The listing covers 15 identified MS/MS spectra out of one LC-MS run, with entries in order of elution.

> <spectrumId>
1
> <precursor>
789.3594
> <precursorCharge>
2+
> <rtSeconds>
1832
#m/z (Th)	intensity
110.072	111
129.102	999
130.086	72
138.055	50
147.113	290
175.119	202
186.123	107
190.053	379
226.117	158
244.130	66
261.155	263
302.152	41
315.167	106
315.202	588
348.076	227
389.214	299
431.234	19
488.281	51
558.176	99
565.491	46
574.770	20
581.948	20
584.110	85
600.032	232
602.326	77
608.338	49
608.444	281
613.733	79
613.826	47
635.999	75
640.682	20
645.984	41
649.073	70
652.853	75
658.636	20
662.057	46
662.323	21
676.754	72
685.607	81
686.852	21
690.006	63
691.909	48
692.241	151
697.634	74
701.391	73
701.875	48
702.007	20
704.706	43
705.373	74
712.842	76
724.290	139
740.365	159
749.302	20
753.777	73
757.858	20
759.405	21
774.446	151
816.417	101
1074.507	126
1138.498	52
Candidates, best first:
#1 [Acetyl]-M[Oxidation]EGKEEDVNVGANK [very strong]
Share of listed intensity explained: 41%; Backbone bonds with an ion: 9 of 13
Ions assigned: {"147.113": "y1+", "261.155": "y2+", "389.214": "y4+", "488.281": "y5+", "602.326": "y6+", "701.391": "y7+", "816.417": "y8+", "1074.507": "y10+", "190.053": "b1+", "129.102": "y1-H2O+", "130.086": "y1-NH3+", "244.130": "y2-NH3+", "315.167": "y3-NH3+"}

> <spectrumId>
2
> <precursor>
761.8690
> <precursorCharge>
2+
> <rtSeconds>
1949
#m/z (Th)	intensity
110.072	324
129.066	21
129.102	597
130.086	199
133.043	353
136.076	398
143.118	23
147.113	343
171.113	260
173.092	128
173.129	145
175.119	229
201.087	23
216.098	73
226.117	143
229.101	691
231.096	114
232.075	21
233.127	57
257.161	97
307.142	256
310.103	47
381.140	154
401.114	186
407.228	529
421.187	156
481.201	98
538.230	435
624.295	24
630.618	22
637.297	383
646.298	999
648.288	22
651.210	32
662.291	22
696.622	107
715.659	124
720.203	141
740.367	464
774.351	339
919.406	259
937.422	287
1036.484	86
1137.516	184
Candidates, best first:
#1 LGSQTVYHVGSSC[Carbamidomethyl]K [very strong]
Share of listed intensity explained: 51%; Backbone bonds with an ion: 10 of 13
Ions assigned: {"147.113": "y1+", "307.142": "y2+", "481.201": "y4+", "538.230": "y5+", "637.297": "y6+", "774.351": "y7+", "937.422": "y8+", "1036.484": "y9+", "1137.516": "y10+", "171.113": "b2+", "129.102": "y1-H2O+", "130.086": "y1-NH3+", "919.406": "y8-H2O+", "624.295": "y11-H2O++", "143.118": "a2+", "216.098": "internal SQ", "110.072": "imm(H)", "133.043": "imm(C(cam))", "136.076": "imm(Y)"}

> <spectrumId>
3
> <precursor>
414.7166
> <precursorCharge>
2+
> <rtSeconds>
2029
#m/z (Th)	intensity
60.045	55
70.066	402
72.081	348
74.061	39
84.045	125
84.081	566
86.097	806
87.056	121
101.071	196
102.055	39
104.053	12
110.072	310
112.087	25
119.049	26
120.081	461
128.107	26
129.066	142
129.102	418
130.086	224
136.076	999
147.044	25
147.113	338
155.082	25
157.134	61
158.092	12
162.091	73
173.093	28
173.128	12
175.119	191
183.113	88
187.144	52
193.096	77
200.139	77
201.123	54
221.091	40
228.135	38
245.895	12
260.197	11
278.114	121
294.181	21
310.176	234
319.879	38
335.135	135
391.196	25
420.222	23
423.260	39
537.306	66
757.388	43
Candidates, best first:
#1 AGYNIYK [very strong]
Share of listed intensity explained: 64%; Backbone bonds with an ion: 6 of 6
Ions assigned: {"147.113": "y1+", "310.176": "y2+", "423.260": "y3+", "537.306": "y4+", "757.388": "y6+", "129.066": "b2+", "129.102": "y1-H2O+", "130.086": "y1-NH3+", "101.071": "a2+", "193.096": "internal GY-CO", "200.139": "internal NI-CO", "221.091": "internal GY", "228.135": "internal NI", "278.114": "internal YN", "335.135": "internal GYN", "391.196": "internal YNI", "84.081": "imm(K-NH3)", "86.097": "imm(L/I)", "87.056": "imm(N)", "136.076": "imm(Y)"}

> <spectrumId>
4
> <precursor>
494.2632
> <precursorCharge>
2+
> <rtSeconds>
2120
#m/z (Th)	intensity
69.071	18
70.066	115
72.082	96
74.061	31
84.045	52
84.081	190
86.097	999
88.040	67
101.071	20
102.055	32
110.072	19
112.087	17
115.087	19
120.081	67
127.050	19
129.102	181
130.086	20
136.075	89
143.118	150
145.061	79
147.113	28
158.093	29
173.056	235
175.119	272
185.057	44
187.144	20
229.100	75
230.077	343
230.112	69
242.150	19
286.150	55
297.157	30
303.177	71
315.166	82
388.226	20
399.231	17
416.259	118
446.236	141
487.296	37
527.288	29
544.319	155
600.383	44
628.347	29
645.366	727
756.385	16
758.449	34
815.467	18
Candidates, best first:
#1 DGGITQLQR [very strong]
Share of listed intensity explained: 69%; Backbone bonds with an ion: 7 of 8
Ions assigned: {"175.119": "y1+", "303.177": "y2+", "416.259": "y3+", "544.319": "y4+", "645.366": "y5+", "758.449": "y6+", "815.467": "y7+", "173.056": "b2+", "230.077": "b3+", "158.093": "y1-NH3+", "286.150": "y2-NH3+", "399.231": "y3-NH3+", "527.288": "y4-NH3+", "628.347": "y5-NH3+", "88.040": "a1+", "145.061": "a2+", "230.112": "internal TQ", "242.150": "internal QL", "74.061": "imm(T)", "84.045": "imm(Q-NH3)", "86.097": "imm(L/I)", "101.071": "imm(Q)", "112.087": "imm(R-NH3)"}

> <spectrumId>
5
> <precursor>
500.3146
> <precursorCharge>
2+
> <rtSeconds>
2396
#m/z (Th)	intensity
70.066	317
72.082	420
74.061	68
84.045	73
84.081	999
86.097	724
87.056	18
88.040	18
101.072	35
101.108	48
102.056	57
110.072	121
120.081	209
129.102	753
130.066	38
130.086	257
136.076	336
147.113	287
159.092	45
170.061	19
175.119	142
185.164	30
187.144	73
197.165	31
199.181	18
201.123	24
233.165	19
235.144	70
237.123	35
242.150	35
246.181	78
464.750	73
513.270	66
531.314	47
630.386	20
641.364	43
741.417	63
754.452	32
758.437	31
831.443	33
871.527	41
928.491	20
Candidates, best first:
#1 KLQVGDIVK [very strong]
Share of listed intensity explained: 68%; Backbone bonds with an ion: 7 of 8
Ions assigned: {"147.113": "y1+", "246.181": "y2+", "531.314": "y5+", "630.386": "y6+", "758.437": "y7+", "871.527": "y8+", "641.364": "b6+", "754.452": "b7+", "129.102": "y1-H2O+", "130.086": "y1-NH3+", "741.417": "y7-NH3+", "101.108": "a1+", "72.082": "imm(V)", "84.045": "imm(Q-NH3)", "84.081": "imm(K-NH3)", "86.097": "imm(L/I)", "88.040": "imm(D)", "101.072": "imm(Q)"}

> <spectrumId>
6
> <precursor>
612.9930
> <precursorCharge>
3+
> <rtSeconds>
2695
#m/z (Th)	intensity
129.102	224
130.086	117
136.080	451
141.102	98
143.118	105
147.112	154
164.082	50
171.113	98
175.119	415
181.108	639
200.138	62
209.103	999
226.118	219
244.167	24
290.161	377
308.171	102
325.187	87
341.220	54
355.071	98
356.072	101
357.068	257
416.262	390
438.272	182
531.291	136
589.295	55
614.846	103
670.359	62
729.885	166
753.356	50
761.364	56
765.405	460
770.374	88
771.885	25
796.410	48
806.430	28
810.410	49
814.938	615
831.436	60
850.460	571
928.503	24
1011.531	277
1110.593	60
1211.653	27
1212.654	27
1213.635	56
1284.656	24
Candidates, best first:
#1 HAVATETVNNLRDQLR [very strong]
Share of listed intensity explained: 68%; Backbone bonds with an ion: 8 of 15
Ions assigned: {"175.119": "y1+", "416.262": "y3+", "531.291": "y4+", "614.846": "y10++", "729.885": "y12++", "765.405": "y13++", "814.938": "y14++", "850.460": "y15++", "209.103": "b2+", "308.171": "b3+", "670.359": "y5-NH3+", "1011.531": "y8-NH3+", "1110.593": "y9-NH3+", "1211.653": "y10-NH3+", "806.430": "y14-NH3++", "290.161": "b3-H2O+", "181.108": "a2+", "143.118": "internal AV-CO", "171.113": "internal AV", "1212.654": "y10-NH3+ isotope"}

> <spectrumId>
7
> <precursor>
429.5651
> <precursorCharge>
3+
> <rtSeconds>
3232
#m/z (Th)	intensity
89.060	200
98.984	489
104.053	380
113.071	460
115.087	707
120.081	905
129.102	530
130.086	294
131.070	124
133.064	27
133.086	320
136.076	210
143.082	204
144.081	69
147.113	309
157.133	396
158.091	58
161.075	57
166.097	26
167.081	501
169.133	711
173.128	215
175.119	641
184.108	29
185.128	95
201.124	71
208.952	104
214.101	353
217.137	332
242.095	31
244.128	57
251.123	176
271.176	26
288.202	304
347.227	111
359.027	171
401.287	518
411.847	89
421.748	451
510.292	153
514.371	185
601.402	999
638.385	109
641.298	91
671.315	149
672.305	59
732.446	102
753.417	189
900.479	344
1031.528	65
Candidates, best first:
#1 AALMFDKYSIK [very strong]
Share of listed intensity explained: 34%; Backbone bonds with an ion: 8 of 10
Ions assigned: {"147.113": "y1+", "347.227": "y3+", "510.292": "y4+", "638.385": "y5+", "753.417": "y6+", "900.479": "y7+", "1031.528": "y8+", "143.082": "b2+", "129.102": "y1-H2O+", "130.086": "y1-NH3+", "115.087": "a2+", "104.053": "imm(M)", "120.081": "imm(F)", "136.076": "imm(Y)"}

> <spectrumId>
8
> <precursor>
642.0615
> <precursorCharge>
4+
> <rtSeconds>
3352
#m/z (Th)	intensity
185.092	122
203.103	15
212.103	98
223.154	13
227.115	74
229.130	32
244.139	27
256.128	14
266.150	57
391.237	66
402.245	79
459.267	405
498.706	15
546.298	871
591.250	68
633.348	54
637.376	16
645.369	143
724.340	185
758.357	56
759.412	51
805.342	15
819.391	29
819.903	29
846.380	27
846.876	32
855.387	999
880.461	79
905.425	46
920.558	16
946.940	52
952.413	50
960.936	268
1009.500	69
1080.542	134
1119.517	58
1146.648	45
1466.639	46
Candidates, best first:
#1 SRPC[Carbamidomethyl]VSAFVDRGDFDPNVSGGVAR [strong]
Share of listed intensity explained: 79%; Backbone bonds with an ion: 11 of 23
Ions assigned: {"402.245": "y4+", "459.267": "y5+", "546.298": "y6+", "645.369": "y7+", "759.412": "y8+", "244.139": "b2+", "758.357": "b7+", "905.425": "b8+", "1119.517": "b10+", "724.340": "b13++", "855.387": "b15++", "960.936": "b17++", "229.130": "y2-NH3+", "227.115": "b2-NH3+", "846.380": "b15-H2O++", "846.876": "b15-NH3++", "952.413": "b17-NH3++", "212.103": "internal PN"}

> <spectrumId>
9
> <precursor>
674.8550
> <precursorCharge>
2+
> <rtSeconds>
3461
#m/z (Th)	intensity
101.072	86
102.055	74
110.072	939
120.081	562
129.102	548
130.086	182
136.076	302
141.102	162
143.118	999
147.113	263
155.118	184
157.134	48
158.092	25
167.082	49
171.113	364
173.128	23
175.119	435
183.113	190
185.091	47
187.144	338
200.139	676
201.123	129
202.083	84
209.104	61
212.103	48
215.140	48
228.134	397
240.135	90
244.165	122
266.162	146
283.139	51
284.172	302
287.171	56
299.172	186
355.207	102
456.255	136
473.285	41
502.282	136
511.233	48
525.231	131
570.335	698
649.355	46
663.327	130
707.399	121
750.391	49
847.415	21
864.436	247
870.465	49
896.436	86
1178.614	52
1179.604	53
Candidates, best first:
#1 GLSGGINTFFAHK [very strong]
Share of listed intensity explained: 64%; Backbone bonds with an ion: 8 of 12
Ions assigned: {"147.113": "y1+", "284.172": "y2+", "355.207": "y3+", "502.282": "y4+", "649.355": "y5+", "750.391": "y6+", "864.436": "y7+", "1178.614": "y11+", "171.113": "b2+", "847.415": "b9+", "129.102": "y1-H2O+", "130.086": "y1-NH3+", "266.162": "y2-H2O+", "240.135": "b3-H2O+", "143.118": "a2+", "173.128": "internal LS-CO", "183.113": "internal LS-H2O", "200.139": "internal IN-CO", "201.123": "internal LS", "202.083": "internal SGG", "209.104": "internal AH", "228.134": "internal IN", "110.072": "imm(H)", "120.081": "imm(F)"}

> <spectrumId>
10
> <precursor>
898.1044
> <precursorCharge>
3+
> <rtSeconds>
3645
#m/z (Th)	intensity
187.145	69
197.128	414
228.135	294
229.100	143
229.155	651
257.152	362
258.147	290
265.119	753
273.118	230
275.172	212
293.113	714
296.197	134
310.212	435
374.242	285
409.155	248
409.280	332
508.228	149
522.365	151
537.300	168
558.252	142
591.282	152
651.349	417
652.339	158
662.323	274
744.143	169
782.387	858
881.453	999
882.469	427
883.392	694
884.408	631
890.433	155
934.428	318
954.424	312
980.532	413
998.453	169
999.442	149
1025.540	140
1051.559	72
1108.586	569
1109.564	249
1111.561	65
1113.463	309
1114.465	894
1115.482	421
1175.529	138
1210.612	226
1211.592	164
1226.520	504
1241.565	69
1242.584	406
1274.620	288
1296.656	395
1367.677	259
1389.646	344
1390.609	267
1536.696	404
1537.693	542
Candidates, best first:
#1 YETDKM[Oxidation]VASGQVASTGAVVMNYVQK [very strong]
Share of listed intensity explained: 45%; Backbone bonds with an ion: 15 of 24
Ions assigned: {"275.172": "y2+", "374.242": "y3+", "537.300": "y4+", "651.349": "y5+", "782.387": "y6+", "881.453": "y7+", "980.532": "y8+", "1051.559": "y9+", "1108.586": "y10+", "1296.656": "y12+", "1367.677": "y13+", "293.113": "b2+", "883.392": "b7+", "954.424": "b8+", "1226.520": "b11+", "258.147": "y2-NH3+", "265.119": "a2+", "228.135": "internal QV", "273.118": "internal SGQ", "409.155": "internal MNY"}

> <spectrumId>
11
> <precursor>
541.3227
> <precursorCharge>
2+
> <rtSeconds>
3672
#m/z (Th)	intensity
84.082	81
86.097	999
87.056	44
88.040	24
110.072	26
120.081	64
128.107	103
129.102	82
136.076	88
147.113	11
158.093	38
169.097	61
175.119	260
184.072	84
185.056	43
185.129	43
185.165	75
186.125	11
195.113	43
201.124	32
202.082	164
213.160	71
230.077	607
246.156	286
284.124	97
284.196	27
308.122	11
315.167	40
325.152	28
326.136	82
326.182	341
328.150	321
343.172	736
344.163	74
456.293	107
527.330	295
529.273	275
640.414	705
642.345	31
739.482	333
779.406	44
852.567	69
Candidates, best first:
#1 NDLVLALPAR [very strong]
Share of listed intensity explained: 68%; Backbone bonds with an ion: 7 of 9
Ions assigned: {"175.119": "y1+", "246.156": "y2+", "456.293": "y4+", "527.330": "y5+", "640.414": "y6+", "739.482": "y7+", "852.567": "y8+", "230.077": "b2+", "158.093": "y1-NH3+", "326.182": "y3-NH3+", "325.152": "b3-H2O+", "326.136": "b3-NH3+", "87.056": "a1+", "202.082": "a2+", "315.167": "a3+", "169.097": "internal PA", "185.129": "internal LA", "185.165": "internal LV-CO", "213.160": "internal LV", "284.196": "internal VLA", "86.097": "imm(L/I)", "88.040": "imm(D)"}

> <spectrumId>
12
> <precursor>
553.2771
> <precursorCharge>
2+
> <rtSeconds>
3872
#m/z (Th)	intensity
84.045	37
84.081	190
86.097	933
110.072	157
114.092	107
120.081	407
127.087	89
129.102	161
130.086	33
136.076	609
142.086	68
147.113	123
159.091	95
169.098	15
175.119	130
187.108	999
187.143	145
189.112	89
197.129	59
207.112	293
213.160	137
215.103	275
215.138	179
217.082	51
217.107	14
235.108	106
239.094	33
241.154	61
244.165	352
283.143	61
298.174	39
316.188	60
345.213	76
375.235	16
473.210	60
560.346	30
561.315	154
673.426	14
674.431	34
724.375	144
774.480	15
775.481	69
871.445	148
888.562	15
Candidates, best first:
#1 AYFYWVTR [very strong]
Share of listed intensity explained: 31%; Backbone bonds with an ion: 5 of 7
Ions assigned: {"175.119": "y1+", "375.235": "y3+", "561.315": "y4+", "724.375": "y5+", "871.445": "y6+", "235.108": "b2+", "207.112": "a2+", "120.081": "imm(F)", "136.076": "imm(Y)", "159.091": "imm(W)"}

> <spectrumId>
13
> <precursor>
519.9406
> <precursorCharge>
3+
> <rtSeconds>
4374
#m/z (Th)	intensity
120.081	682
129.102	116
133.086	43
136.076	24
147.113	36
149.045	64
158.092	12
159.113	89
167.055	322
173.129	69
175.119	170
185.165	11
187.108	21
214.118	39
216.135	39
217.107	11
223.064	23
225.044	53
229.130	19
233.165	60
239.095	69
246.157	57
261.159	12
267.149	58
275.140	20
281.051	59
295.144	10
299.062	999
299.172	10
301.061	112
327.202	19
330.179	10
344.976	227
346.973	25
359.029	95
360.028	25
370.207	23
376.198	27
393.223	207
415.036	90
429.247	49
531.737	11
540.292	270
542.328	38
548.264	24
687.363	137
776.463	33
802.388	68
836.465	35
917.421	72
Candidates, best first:
#1 SKNVLVDDFFFAR [very strong]
Share of listed intensity explained: 40%; Backbone bonds with an ion: 11 of 12
Ions assigned: {"175.119": "y1+", "246.157": "y2+", "393.223": "y3+", "540.292": "y4+", "687.363": "y5+", "802.388": "y6+", "917.421": "y7+", "216.135": "b2+", "330.179": "b3+", "429.247": "b4+", "542.328": "b5+", "158.092": "y1-NH3+", "229.130": "y2-NH3+", "376.198": "y3-NH3+", "370.207": "b7-NH3++", "327.202": "internal NVL", "120.081": "imm(F)"}

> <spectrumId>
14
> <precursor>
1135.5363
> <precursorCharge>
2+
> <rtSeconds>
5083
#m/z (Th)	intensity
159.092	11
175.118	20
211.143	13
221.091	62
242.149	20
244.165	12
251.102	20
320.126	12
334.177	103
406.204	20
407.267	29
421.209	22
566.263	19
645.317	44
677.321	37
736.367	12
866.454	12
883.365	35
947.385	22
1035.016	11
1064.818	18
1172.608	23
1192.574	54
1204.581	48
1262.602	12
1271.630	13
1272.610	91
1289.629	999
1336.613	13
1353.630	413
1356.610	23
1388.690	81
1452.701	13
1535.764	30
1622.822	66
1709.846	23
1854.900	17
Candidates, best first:
#1 YGLYSSFVPPLVYAC[Carbamidomethyl]M[Oxidation]GSSR [strong]
Share of listed intensity explained: 78%; Backbone bonds with an ion: 7 of 19
Ions assigned: {"175.118": "y1+", "406.204": "y4+", "947.385": "y8+", "1353.630": "y12+", "677.321": "y12++", "1452.701": "y13+", "221.091": "b2+", "334.177": "b3+", "1192.574": "y11-CH4SO+", "1289.629": "y12-CH4SO+", "1336.613": "y12-NH3+", "645.317": "y12-CH4SO++", "1535.764": "y14-CH4SO+", "1709.846": "y16-CH4SO+", "566.263": "b5-H2O+", "407.267": "internal VPPL", "421.209": "internal GLYS"}

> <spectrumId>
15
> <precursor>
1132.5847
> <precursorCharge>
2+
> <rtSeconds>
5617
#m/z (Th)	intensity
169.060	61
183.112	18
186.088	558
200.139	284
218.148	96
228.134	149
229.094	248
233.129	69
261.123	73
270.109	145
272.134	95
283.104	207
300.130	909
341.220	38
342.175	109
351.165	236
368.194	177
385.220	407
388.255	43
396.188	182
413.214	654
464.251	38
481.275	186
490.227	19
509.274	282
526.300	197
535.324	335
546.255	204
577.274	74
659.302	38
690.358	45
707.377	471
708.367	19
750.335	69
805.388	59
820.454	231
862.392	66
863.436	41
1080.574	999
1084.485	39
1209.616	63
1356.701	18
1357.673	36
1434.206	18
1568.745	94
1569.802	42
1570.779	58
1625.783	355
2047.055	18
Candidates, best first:
#1 ANNILIGPDFEPYIGDFGLAK [very strong]
Share of listed intensity explained: 85%; Backbone bonds with an ion: 14 of 20
Ions assigned: {"218.148": "y2+", "388.255": "y4+", "535.324": "y5+", "707.377": "y7+", "820.454": "y8+", "1080.574": "y10+", "1209.616": "y11+", "1356.701": "y12+", "1568.745": "y14+", "1625.783": "y15+", "186.088": "b2+", "300.130": "b3+", "413.214": "b4+", "526.300": "b5+", "200.139": "y2-H2O+", "169.060": "b2-NH3+", "283.104": "b3-NH3+", "396.188": "b4-NH3+", "509.274": "b5-NH3+", "272.134": "a3+", "385.220": "a4+", "228.134": "internal NI", "229.094": "internal NN", "233.129": "internal PY-CO", "261.123": "internal PY", "270.109": "internal GPD", "341.220": "internal NIL", "342.175": "internal NNI", "546.255": "internal PYIGD"}

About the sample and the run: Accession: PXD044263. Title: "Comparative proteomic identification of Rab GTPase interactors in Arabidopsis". The origin of the sample is Arabidopsis thaliana. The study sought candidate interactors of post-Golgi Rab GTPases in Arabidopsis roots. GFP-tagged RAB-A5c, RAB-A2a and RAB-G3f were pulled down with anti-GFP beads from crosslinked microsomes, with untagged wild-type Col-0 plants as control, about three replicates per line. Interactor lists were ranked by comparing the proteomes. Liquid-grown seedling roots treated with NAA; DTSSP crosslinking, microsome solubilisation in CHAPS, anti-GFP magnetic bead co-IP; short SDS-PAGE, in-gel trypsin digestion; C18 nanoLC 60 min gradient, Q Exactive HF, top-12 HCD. Conditions of this sample: strain: Col-0; material: roots; treatment: naphthyl acetic acid; dose: 5 µM; time: 3 days after treatment (17 days growth); medium: 0.3x Murashige and Skoog, 1% sucrose, liquid; extract: anti-GFP co-immunoprecipitation of crosslinked microsomes. Protease for the digest: trypsin.